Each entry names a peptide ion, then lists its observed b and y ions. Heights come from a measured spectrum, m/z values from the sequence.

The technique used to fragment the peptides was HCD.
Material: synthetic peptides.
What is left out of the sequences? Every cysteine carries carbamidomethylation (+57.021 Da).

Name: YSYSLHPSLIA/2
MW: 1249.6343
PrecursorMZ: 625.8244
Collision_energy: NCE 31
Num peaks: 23
203.139 59 y2
251.103 100 b2
316.223 2 y3
376.174 1 b6++
403.255 1 y4
414.166 2 b3
424.701 1 b7++
468.217 15 b8++
500.308 38 y5
500.777 1 y9++
524.759 10 b9++
581.301 1 b10++
614.282 3 b5
637.367 13 y6
750.451 5 y7
751.341 45 b6
837.483 21 y8
848.394 3 b7
935.426 16 b8
1000.546 43 y9
1048.510 85 b9
1087.578 30 y10
1161.594 7 b10

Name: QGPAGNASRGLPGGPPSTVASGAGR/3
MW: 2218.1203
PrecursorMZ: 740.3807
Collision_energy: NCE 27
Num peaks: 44
175.119 1 y1
186.087 8 b2
232.140 2 y2
283.140 3 b3
354.177 3 b4
360.199 4 y4
411.199 1 b5
447.231 8 y5
448.720 1 b10++
451.738 3 y10++
500.265 83 y11++
505.262 10 b11++
518.268 26 y6
528.775 5 y12++
553.789 1 b12++
557.286 1 y13++
582.299 2 b13++
605.812 100 y14++
610.810 6 b14++
617.337 13 y7
659.337 5 b15++
662.354 1 y15++
707.863 1 b16++
718.384 9 y8
768.916 2 y17++
805.416 10 y9
812.432 11 y18++
847.950 17 y19++
851.437 2 b19++
896.433 1 b10
902.469 46 y10
904.972 16 y20++
933.482 38 y21++
969.001 8 y22++
994.501 6 b23++
999.522 16 y11
1009.517 23 b11
1017.527 28 y23++
1046.038 8 y24++
1056.543 5 y12
1113.565 10 y13
1163.592 2 b13
1210.617 29 y14
1220.613 10 b14

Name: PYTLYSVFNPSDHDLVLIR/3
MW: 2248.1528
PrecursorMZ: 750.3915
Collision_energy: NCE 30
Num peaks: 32
175.119 20 y1
261.123 86 b2
288.203 6 y2
362.171 88 b3
401.287 15 y3
433.266 13 y7++
475.255 24 b4
490.780 3 y8++
500.355 9 y4
534.296 5 y9++
582.822 90 y10++
613.440 25 y5
638.318 9 b5
639.844 33 y11++
713.378 51 y12++
725.350 8 b6
728.466 15 y6
762.912 28 y13++
806.428 88 y14++
824.419 4 b7
865.525 23 y7
887.960 100 y15++
944.502 44 y16++
980.552 14 y8
995.026 88 y17++
1067.584 15 y9
1076.557 18 y18++
1085.530 3 b9
1164.637 99 y10
1278.680 30 y11
1425.749 31 y12
1611.849 4 y14

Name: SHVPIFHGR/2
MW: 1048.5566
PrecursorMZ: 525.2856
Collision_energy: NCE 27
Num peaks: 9
175.119 4 y1
225.098 58 b2
324.167 63 b3
363.706 1 y6++
413.240 1 y7++
481.770 1 y8++
516.268 10 y4
726.405 100 y6
825.473 20 y7

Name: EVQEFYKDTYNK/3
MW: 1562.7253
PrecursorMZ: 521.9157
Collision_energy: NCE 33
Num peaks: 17
147.113 46 y1
229.118 12 b2
261.156 69 y2
357.177 3 b3
384.698 35 y6++
424.219 29 y3
466.230 62 y7++
525.267 56 y4
539.764 88 y8++
604.285 79 y9++
640.294 100 y5
668.314 46 y10++
717.849 9 y11++
768.389 68 y6
931.452 46 y7
1078.520 25 y8
1207.563 6 y9

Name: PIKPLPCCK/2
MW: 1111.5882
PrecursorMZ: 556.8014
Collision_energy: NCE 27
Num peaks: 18
147.113 4 y1
211.144 24 b2
307.143 3 y2
339.239 16 b3
387.685 1 y6++
436.292 1 b4
451.733 43 y7++
467.174 1 y3
483.749 1 b8++
508.275 3 y8++
549.376 5 b5
564.227 32 y4
677.311 3 y5
774.364 100 y6
806.459 1 b7
902.459 25 y7
966.490 1 b8
1015.543 2 y8

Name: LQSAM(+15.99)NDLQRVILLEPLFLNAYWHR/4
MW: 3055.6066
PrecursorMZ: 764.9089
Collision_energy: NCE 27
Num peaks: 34
175.119 9 y1
242.150 88 b2
312.178 8 y2
329.182 9 b3
423.704 6 y6++
480.246 7 y7++
498.257 13 y3
553.780 14 y8++
587.288 6 b10++
636.822 12 b11++
658.849 60 y10++
661.320 19 y4
693.364 8 b12++
723.370 9 y11++
749.906 17 b13++
779.912 6 y12++
799.446 7 y19+++
806.448 9 b14++
836.454 13 y13++
837.460 10 y20+++
846.401 36 y6
870.969 25 b15++
886.472 9 y21+++
892.996 6 y14++
910.151 13 y22+++
919.496 6 b16++
939.162 100 y23+++
959.485 24 y7
961.506 3 b24+++
1049.572 3 b18++
1106.553 15 y8
1219.637 4 y9
1316.690 34 y10
1445.732 5 y11

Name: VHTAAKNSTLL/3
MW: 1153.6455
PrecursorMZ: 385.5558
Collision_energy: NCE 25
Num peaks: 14
132.102 100 y1
237.135 51 b2
245.186 6 y2
338.182 9 b3
361.701 3 b7++
405.217 6 b8++
409.219 5 b4
455.741 19 b9++
480.257 16 b5
512.283 14 b10++
608.352 6 b6
722.394 4 b7
809.426 4 b8
910.474 5 b9

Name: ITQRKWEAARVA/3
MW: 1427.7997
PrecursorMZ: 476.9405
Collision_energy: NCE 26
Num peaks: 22
215.139 6 b2
244.153 1 y5++
250.153 1 b4++
314.200 1 b5++
345.224 1 y3
401.714 3 y7++
407.240 9 b6++
416.262 4 y4
465.761 1 y8++
471.761 7 b7++
487.299 18 y5
499.299 1 b4
507.280 2 b8++
543.812 4 y9++
607.841 49 y10++
616.341 15 y6
620.849 1 b10++
627.394 8 b5
658.365 100 y11++
802.421 4 y7
813.473 1 b6
930.516 1 y8

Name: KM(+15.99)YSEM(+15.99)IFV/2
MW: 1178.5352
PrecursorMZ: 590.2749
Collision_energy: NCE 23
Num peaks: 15
118.086 5 y1
265.155 50 y2
276.138 1 b2
378.239 3 y3
401.659 29 b6++
439.201 2 b3
458.201 22 b7++
525.274 1 y4
526.233 1 b4
531.735 14 b8++
654.317 1 y5
655.276 5 b5
802.311 42 b6
915.395 100 b7
1062.464 12 b8

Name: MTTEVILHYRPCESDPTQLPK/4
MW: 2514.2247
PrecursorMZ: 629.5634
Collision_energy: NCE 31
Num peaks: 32
147.113 26 y1
233.095 25 b2
244.166 100 y2
334.143 3 b3
342.208 9 y6++
357.250 16 y3
485.308 4 y4
507.759 4 y9++
562.254 4 b5
576.611 12 y14+++
586.356 5 y5
614.305 8 y15+++
636.300 11 y11++
652.000 8 y16+++
675.338 4 b6
683.409 59 y6
685.023 16 y17+++
714.351 14 y12++
728.037 11 y18+++
751.368 5 b12++
761.719 35 y19+++
790.380 9 b20+++
795.402 38 y20+++
795.883 30 y13++
864.412 52 y14++
916.919 4 b15++
920.954 44 y15++
965.445 5 b16++
977.496 30 y16++
1027.030 15 y17++
1091.552 12 y18++
1271.594 10 y11

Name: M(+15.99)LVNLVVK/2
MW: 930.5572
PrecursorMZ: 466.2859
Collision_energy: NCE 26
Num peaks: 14
147.113 19 y1
246.181 18 y2
261.127 29 b2
336.226 3 y6++
345.250 8 y3
360.195 16 b3
392.768 1 y7++
458.334 5 y4
474.238 2 b4
572.377 42 y5
587.322 5 b5
671.445 100 y6
686.391 6 b6
784.529 19 y7